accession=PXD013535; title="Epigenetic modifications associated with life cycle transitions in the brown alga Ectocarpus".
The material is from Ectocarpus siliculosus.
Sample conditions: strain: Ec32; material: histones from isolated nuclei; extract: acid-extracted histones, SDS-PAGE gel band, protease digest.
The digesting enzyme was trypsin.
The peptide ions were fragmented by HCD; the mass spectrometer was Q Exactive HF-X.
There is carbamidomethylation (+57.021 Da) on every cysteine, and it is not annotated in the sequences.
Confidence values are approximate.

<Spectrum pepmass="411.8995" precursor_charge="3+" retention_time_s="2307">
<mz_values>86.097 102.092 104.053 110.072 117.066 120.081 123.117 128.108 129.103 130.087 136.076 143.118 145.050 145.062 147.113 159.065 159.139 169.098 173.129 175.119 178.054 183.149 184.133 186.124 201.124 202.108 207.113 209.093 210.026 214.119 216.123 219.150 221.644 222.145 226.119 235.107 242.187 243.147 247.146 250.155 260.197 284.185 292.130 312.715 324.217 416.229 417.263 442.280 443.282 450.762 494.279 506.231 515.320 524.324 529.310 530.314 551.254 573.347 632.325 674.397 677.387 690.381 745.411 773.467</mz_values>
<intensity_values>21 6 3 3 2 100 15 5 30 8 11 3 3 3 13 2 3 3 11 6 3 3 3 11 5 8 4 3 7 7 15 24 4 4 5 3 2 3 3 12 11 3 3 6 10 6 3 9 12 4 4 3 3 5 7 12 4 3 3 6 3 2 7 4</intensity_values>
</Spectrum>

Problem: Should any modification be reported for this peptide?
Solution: Negative.

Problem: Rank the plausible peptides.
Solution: FVNKLEQDLK
Est. probability: 99%
Lower-ranked matches: nothing close

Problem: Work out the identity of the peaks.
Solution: 86.097 L/I immonium, 120.081 F immonium, 129.103 y1-H2O, 130.087 y1-NH3, 147.113 y1, 219.150 a2, 242.187 y2-H2O, 247.146 b2, 260.197 y2, 494.279 y8++, 632.325 y5, 745.411 y6